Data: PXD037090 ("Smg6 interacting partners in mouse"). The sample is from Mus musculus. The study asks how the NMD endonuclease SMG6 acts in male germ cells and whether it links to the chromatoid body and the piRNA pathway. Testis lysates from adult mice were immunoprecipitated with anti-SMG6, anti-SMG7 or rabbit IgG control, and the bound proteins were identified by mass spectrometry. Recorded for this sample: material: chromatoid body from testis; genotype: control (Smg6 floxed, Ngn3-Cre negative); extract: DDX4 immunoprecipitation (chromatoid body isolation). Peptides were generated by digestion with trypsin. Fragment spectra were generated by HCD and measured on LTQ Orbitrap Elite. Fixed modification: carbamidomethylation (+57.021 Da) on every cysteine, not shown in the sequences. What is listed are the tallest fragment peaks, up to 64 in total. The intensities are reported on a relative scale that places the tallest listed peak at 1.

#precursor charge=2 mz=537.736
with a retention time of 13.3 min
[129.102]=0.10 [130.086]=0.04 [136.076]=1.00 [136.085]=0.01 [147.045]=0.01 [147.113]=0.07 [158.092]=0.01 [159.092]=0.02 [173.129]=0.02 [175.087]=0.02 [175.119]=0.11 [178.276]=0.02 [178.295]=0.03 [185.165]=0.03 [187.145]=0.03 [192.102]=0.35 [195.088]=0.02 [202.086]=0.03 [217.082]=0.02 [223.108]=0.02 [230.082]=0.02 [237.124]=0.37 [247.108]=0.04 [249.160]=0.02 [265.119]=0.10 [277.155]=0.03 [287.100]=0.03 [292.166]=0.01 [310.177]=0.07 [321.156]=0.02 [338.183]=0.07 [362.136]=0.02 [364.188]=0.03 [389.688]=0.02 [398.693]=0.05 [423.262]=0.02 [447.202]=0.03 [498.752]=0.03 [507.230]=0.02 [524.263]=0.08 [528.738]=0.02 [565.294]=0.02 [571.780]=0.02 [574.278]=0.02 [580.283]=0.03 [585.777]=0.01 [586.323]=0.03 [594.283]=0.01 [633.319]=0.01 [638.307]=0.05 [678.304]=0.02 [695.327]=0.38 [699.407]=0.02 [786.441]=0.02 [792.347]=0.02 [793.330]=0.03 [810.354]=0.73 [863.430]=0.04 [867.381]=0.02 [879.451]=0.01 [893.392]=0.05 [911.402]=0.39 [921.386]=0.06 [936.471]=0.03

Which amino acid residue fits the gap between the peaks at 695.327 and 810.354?
gap=115.027; residue=aspartate (D); residue mass=115.027

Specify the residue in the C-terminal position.
R (arginine).

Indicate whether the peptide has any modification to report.
No reportable modification.

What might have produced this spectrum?
YTDGNWYR (confident)

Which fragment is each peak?
imm(Y) = 136.076, y1-NH3 = 158.092, imm(W) = 159.092, y1 = 175.119, TD internal = 217.082, a2 = 237.124, b2-H2O = 247.108, b2 = 265.119, DGN internal = 287.100, y2-NH3 = 321.156, y2 = 338.183, b3-H2O = 362.136, y7-H2O++ = 447.202, y3 = 524.263, y4 = 638.307, y5-NH3 = 678.304, y5 = 695.327, y6-H2O = 792.347, y6-NH3 = 793.330, y6 = 810.354, y7-H2O = 893.392, y7 = 911.402
Likely also present: CRKESYSIYIYK [z=3] - y1 = 147.113, y2 = 310.177, y3 = 423.262, b4 = 574.278, y4 = 586.323, y5 = 699.407, y6 = 786.441